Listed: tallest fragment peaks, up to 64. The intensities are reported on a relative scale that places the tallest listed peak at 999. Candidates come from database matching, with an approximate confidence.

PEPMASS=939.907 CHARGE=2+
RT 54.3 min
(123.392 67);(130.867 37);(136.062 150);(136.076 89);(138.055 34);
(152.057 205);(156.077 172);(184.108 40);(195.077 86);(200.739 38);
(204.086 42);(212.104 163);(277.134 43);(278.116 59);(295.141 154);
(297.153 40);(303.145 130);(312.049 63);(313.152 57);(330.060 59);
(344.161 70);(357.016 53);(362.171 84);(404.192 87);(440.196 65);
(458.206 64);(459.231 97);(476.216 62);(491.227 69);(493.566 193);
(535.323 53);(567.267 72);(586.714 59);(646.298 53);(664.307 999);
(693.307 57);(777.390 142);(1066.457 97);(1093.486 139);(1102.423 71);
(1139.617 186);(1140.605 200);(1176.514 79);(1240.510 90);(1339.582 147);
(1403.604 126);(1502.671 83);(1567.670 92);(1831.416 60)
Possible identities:
* NPTYYM(ox)SNDIPYTFH [99%]
Mods: oxidation on M6
Formula: C86H115N19O27S
Calculated mass: 1877.7931 Da
Share of listed intensity explained: 57%
Bond coverage: 11 of 14
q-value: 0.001
Organism: Homo sapiens
Measured neutral mass: 1877.799 Da
Explained peaks:
imm(Y): 136.076
y1: 156.077
a2: 184.108
b2-17: 195.077
b2: 212.104
b3-18: 295.141
y2: 303.145
b3: 313.152
internal PTY-18: 344.161
internal PTY: 362.171
y3: 404.192
b4-18: 458.206
b4: 476.216
y4: 567.267
y5-18: 646.298
y5: 664.307
y11-18(2+): 693.307
y6: 777.390
y9: 1093.486
b9: 1102.423
y10: 1240.510
y11: 1403.604
y12-64: 1502.671

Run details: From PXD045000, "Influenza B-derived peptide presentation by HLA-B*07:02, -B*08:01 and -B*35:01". Biological source: Homo sapiens. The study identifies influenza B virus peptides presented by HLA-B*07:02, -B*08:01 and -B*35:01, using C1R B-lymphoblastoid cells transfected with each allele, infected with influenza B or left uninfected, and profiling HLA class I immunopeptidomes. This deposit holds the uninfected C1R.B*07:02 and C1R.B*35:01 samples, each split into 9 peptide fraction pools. Conditions of this sample: strain: C1R.B*35:01; material: B-lymphoblastoid cells; genotype: transfected with HLA-B*35:01; treatment: uninfected; extract: HLA class I peptides immunopurified with W6/32 antibody; fraction: pool 4. The samples were not digested with a protease. Instrument of acquisition: Q Exactive.